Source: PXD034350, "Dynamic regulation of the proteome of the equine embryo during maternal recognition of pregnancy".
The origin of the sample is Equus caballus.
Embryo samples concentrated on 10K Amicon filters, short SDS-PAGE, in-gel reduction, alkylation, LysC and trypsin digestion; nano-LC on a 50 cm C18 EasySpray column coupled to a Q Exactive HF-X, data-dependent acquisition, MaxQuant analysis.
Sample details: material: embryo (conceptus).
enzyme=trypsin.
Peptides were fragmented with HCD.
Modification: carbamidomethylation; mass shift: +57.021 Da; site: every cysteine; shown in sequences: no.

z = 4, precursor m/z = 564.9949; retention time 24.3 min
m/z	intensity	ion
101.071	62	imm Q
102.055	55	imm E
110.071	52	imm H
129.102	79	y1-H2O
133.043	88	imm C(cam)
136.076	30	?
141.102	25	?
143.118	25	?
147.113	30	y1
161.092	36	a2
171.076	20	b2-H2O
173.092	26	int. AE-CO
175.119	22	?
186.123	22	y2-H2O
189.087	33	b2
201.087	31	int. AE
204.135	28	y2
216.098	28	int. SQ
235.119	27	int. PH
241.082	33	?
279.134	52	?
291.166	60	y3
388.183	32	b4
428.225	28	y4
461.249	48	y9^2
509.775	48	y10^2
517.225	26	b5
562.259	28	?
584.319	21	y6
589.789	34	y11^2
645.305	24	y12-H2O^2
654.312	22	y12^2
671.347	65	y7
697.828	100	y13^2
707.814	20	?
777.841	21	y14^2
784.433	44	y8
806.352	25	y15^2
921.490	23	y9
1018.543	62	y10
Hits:
- TSQAEEGCSECPHLSGVHSGK | confident, 99%
Calculated monoisotopic mass: 2255.9535 Da; Precursor error: -1.3 ppm; Matched intensity: 85%; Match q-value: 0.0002; Observed mass: 2255.950 Da